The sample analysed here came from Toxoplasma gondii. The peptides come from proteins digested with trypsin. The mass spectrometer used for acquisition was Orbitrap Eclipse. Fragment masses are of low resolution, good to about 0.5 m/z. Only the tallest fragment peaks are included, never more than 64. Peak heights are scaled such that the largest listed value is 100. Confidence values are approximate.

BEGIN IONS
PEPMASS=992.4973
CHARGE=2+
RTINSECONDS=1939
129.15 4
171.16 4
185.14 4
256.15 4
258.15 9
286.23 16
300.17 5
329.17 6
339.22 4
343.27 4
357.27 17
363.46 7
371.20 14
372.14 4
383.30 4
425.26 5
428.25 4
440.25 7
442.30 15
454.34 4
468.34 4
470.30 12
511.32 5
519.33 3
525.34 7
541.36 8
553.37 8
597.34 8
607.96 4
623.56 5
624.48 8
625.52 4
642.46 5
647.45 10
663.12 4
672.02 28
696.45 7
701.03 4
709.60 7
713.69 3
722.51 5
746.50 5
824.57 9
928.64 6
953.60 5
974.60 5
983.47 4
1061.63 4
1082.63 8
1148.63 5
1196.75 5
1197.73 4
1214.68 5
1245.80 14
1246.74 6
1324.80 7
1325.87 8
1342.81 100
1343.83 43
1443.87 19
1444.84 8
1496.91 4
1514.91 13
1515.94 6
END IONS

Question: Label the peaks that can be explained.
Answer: 519.33 y4, 647.45 y5, 746.50 y6, 1061.63 y9, 1148.63 y10, 1245.80 y11, 623.56 y11++, 1342.81 y12, 672.02 y12++, 1443.87 y13, 1514.91 y14, 171.16 b2, 286.23 b3, 357.27 b4, 470.30 b5, 541.36 b6, 642.46 b7, 129.15 y1-H2O, 1324.80 y12-H2O, 1325.87 y12-NH3, 1496.91 y14-H2O, 339.22 b4-H2O, 624.48 b7-H2O, 258.15 a3, 329.17 a4, 442.30 a5, 625.52 b7-H2O iso1, 1246.74 y11 iso1, 1343.83 y12 iso1, 1444.84 y13 iso1, 1515.94 y14 iso1

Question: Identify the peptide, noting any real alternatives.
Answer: VADALATPPSGEEVKEENK
Reliability: 99%